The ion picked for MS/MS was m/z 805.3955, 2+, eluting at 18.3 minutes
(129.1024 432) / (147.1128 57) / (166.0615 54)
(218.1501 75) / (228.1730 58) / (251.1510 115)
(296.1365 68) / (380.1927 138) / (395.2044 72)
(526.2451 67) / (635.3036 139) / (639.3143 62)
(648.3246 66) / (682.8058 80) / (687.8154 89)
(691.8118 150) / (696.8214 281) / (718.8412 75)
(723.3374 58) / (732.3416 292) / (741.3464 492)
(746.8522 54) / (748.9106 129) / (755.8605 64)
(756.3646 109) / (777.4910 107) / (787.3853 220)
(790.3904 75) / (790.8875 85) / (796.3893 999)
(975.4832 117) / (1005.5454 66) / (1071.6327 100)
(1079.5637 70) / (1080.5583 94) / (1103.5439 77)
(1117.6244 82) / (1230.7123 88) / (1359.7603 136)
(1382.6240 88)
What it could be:
1. VKYEDKISLYDAK and a calcium ion in place of two protons (+37.947 Da), position not fixed by the fragments - possible
Observed mass: 1608.776 Da
Interpreted peaks:
(129.1024 432) (y1-18) / (147.1128 57) (y1) / (166.0615 54) (unknown)
(218.1501 75) (y2) / (228.1730 58) (b2) / (251.1510 115) (unknown)
(296.1365 68) (unknown) / (380.1927 138) (unknown) / (395.2044 72) (unknown)
(526.2451 67) (unknown) / (635.3036 139) (b5) / (639.3143 62) (unknown)
(648.3246 66) (unknown) / (682.8058 80) (y11-18(2+)) / (687.8154 89) (b11-18(2+))
(691.8118 150) (y11(2+)) / (696.8214 281) (b11(2+)) / (718.8412 75) (unknown)
(723.3374 58) (b12-18(2+)) / (732.3416 292) (b12(2+)) / (741.3464 492) (unknown)
(746.8522 54) (y12-18(2+)) / (748.9106 129) (unknown) / (755.8605 64) (y12(2+))
(756.3646 109) (y12(2+)+i) / (777.4910 107) (unknown) / (787.3853 220) (unknown)
(790.3904 75) (unknown) / (790.8875 85) (unknown) / (796.3893 999) (p-18(2+))
(975.4832 117) (y8) / (1005.5454 66) (unknown) / (1071.6327 100) (unknown)
(1079.5637 70) (unknown) / (1080.5583 94) (unknown) / (1103.5439 77) (unknown)
(1117.6244 82) (unknown) / (1230.7123 88) (unknown) / (1359.7603 136) (unknown)
(1382.6240 88) (y11)

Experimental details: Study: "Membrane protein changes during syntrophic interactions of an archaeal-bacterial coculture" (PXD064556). The study's record names Nitratidesulfovibrio vulgaris str. Hildenborough and Methanococcus maripaludis S2. Sample conditions: treatment: monoculture; material: whole cells; medium: CCMA medium, anaerobic, 37 °C; time: stationary phase. The proteins underwent trypsin digestion. Instrument = Orbitrap Exploris 480; fragmentation = HCD.